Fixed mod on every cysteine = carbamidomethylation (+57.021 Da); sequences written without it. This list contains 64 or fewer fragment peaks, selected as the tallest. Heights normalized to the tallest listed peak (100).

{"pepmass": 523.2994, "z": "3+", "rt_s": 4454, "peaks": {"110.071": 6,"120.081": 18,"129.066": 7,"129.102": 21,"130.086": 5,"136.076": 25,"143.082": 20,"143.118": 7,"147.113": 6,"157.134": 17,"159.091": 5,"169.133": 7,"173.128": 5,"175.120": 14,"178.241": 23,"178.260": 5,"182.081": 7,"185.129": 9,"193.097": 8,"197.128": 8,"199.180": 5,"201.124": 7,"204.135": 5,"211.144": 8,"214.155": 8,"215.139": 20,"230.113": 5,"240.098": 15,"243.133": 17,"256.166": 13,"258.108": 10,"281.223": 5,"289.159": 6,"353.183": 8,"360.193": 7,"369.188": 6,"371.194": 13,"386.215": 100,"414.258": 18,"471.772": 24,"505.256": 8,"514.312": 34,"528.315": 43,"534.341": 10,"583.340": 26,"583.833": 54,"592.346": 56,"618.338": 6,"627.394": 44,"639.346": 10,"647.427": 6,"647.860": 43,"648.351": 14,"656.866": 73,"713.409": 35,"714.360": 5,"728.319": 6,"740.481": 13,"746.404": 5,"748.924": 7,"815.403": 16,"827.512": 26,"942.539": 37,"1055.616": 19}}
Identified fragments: y1 (175.120), y3 (289.159), y4 (386.215), y5 (514.312), y6 (627.394), y7 (740.481), y8 (827.512), y8(2+) (414.258), y9 (942.539), y9(2+) (471.772), y10 (1055.616), y10(2+) (528.315), y11(2+) (592.346), y12(2+) (656.866), y13(2+) (713.409), y14(2+) (748.924), b2 (143.082), b3 (256.166), y4-NH3 (369.188), y11-H2O(2+) (583.340), y11-NH3(2+) (583.833), y12-H2O(2+) (647.860), y12-NH3(2+) (648.351), internal-AL-CO (157.134), internal-SI-CO (173.128), internal-AL (185.129), internal-SI (201.124), internal-LE-CO (215.139), internal-EQ-CO (230.113), internal-EQ-H2O (240.098), internal-LE (243.133), internal-EQ (258.108), internal-LEQ-H2O (353.183), internal-LEQ (371.194)
Suggested sequence: AALEQLDSILKPGGR
Confidence: almost certain
Modified residues: none; Monoisotopic mass: 1566.8730 Da; Cleavages seen: 13 of 14; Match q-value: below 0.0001; Order not fixed by the main ion series: none

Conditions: The material is from Moorella thermoacetica ATCC 39073. Cleavage enzyme: trypsin. How were the spectra acquired? On Orbitrap Fusion Lumos, using HCD.